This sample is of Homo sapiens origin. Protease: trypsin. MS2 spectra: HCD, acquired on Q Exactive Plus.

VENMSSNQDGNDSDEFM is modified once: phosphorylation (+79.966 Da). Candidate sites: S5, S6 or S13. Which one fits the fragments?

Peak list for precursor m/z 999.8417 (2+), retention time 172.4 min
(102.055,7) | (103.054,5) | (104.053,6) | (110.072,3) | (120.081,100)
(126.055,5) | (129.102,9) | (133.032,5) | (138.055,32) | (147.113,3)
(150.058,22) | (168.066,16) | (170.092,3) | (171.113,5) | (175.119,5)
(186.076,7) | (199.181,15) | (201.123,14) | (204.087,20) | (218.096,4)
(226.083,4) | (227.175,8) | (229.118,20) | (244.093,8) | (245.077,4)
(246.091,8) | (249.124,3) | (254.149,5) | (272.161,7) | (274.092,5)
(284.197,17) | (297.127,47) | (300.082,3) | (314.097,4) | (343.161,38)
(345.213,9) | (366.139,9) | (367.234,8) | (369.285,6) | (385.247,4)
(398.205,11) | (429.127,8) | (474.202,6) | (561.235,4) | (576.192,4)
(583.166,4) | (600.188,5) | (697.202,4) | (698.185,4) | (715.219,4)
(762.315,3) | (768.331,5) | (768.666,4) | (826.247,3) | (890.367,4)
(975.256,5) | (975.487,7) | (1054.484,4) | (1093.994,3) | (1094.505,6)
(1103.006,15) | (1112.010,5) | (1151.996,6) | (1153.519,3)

The site is S13: VENMSSNQDGNDS[Phospho]DEFM. On the basis of b7 at 762.315 and b8 at 890.367, the site that fits is S13, not S6. b5 at 561.235, b7 at 762.315 and b8 at 890.367 can be matched with the modification on S13, but not with it on S5.

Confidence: 0.98
Peak identities:
imm. F	120.081
y2	297.127
b3	343.161
y1	150.058
b2	229.118
a2	201.123
EN internal	244.093
NM internal	246.091
imm. E	102.055
imm. M	104.053
b4	474.202
b5	561.235
b8	890.367
NM-CO internal	218.096
DE internal	245.077
EN-H2O internal	226.083
b7	762.315